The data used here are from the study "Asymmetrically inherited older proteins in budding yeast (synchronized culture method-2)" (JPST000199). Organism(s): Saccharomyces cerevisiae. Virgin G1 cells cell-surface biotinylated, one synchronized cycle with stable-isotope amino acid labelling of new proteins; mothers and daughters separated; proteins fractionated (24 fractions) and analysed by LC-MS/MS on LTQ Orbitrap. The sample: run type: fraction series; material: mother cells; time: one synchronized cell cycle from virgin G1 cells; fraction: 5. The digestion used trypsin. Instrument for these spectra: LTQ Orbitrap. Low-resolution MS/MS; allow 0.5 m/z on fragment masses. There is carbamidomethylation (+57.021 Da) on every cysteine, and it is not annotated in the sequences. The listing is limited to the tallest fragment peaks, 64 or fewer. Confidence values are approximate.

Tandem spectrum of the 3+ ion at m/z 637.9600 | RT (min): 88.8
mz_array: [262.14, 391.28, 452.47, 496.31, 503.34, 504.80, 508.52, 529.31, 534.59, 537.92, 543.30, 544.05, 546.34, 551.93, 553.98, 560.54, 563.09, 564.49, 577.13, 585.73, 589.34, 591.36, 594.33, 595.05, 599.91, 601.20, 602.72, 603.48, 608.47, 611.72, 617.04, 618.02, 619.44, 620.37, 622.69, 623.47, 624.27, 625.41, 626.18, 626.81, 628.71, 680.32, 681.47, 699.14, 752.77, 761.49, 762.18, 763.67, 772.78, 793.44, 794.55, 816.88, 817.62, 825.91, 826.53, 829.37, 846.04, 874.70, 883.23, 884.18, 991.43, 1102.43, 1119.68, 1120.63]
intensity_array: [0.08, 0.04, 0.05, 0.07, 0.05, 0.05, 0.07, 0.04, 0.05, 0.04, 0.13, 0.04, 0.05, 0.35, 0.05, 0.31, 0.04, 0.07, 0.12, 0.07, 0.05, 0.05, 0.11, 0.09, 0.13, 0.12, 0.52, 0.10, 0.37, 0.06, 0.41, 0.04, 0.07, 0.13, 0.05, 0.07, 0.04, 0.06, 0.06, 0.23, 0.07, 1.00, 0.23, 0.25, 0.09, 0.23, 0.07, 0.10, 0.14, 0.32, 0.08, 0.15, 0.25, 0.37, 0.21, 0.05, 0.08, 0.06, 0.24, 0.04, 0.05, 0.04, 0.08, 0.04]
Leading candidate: FNEYHWNQIGDVFDK
Conf.: 0.99
PTMs: none
Molecular formula: C89H118N22O26
Theoretical neutral mass: 1910.8588 Da
Mass error: -0.3 ppm
Bonds covered: 5 of 14
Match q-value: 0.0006
Protein match: ADP-ribosylation factor guanine nucleotide-exchange factor SEC7 (SEC7, P11075)
Organism: Saccharomyces cerevisiae
Marked peaks:
y2 or b2: 262.14
b7(2+): 496.31
b8(2+): 560.54
b9(2+): 617.04
y5: 623.47
y6: 680.32
y6 isotope: 681.47
y12(2+): 761.49
y7: 793.44
y7 isotope: 794.55
b13-H2O(2+) or y13-H2O(2+): 816.88
y13(2+) or b13(2+): 825.91
y14(2+) or b14(2+): 883.23
b7: 991.43
b8: 1119.68
b8 isotope: 1120.63